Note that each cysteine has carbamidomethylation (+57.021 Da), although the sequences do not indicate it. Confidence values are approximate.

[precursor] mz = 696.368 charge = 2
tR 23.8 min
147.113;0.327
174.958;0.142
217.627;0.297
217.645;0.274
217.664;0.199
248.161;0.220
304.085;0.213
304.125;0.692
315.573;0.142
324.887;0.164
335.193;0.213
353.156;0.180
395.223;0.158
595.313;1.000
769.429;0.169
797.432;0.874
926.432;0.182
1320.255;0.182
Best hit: QRGDQLVPYSTK
How sure: 90%
Intensity explained: 50%; Bond coverage: 4 of 11; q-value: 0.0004; From protein: Transmembrane protein 43 (TMEM43, A0AAA9S182); Protein's organism: Bos taurus; Order not fixed by the main ion series: Q1-V7, P8-Y9
Fragment matches:
147.113	y1
248.161	y2
335.193	y3
395.223	y7-H2O++
595.313	y5
797.432	b7

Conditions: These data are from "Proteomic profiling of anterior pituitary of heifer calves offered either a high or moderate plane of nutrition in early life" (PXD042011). Biological source: Bos taurus. The study asks how an enhanced plane of nutrition in early life affects the anterior pituitary proteome of heifer calves. Calves were fed a high or moderate plane of nutrition from 3 to 21 weeks of age. Anterior pituitary tissue was then harvested for label-free proteomics. Recorded for this sample: material: anterior pituitary; time: 21 weeks of age. Digestion protease: trypsin. Mass spectrometer Q Exactive HF, fragmentation HCD.